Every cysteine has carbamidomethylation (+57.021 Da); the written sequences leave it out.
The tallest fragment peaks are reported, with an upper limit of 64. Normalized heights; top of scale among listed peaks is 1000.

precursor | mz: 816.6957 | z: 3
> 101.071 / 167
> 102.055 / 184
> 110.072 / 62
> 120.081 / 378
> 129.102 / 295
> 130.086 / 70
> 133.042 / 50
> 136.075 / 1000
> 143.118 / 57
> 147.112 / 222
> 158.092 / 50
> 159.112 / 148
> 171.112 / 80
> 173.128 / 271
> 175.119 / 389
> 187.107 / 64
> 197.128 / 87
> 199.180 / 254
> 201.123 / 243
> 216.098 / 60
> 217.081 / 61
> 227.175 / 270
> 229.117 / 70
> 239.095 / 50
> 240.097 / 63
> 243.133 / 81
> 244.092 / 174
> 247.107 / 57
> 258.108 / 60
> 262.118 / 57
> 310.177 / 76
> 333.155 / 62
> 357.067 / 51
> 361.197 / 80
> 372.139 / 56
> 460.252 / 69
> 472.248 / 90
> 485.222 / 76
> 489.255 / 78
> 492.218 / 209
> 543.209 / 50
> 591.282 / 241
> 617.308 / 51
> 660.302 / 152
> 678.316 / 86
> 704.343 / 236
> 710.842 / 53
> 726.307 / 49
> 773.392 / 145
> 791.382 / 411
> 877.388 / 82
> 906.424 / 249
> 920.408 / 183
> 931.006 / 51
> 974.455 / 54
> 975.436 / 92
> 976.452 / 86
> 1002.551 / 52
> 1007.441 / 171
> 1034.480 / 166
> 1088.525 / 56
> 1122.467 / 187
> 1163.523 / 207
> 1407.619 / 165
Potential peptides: {"(-17.03)-QAATHVSLDQEYDSESSQQWR": "99%"}
Mods: cyclisation to pyroglutamate on the N-terminus | Molecular formula: C103H150N30O40 | Calculated mass: 2447.0626 Da | Precursor error: +1.1 ppm | Explained intensity: 64% | Bonds covered: 15 of 20 | Taxon: Homo sapiens | Precursor neutral mass: 2447.065 Da | Residues whose order the peaks leave open: Q1-H5, L8-D9
Matched peaks: 175.119 (y1), 361.197 (y2), 489.255 (y3), 617.308 (y4), 704.343 (y5), 791.382 (y6), 920.408 (y7), 1007.441 (y8), 1122.467 (y9), 492.218 (b5), 591.282 (b6), 678.316 (b7), 906.424 (b9), 1034.480 (b10), 1163.523 (b11), 158.092 (y1-NH3), 660.302 (b7-H2O), 773.392 (b8-H2O), 159.112 (int(VS-CO)), 173.128 (int(SL-CO)), 187.107 (int(VS)), 201.123 (int(SL)), 216.098 (int(SQ)), 217.081 (int(SE)), 229.117 (int(LD)), 240.097 (int(QE-H2O)), 244.092 (int(DQ)), 258.108 (int(QE)), 101.071 (immonium Q), 102.055 (immonium E), 110.072 (immonium H), 136.075 (immonium Y)

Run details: Biological source: Homo sapiens. Experimental condition: run type: fraction series; material: post-mortem brain tissue; clinical group: dementia; fraction: ERLIC fraction 13. Digestion: trypsin. Fragmentation | HCD.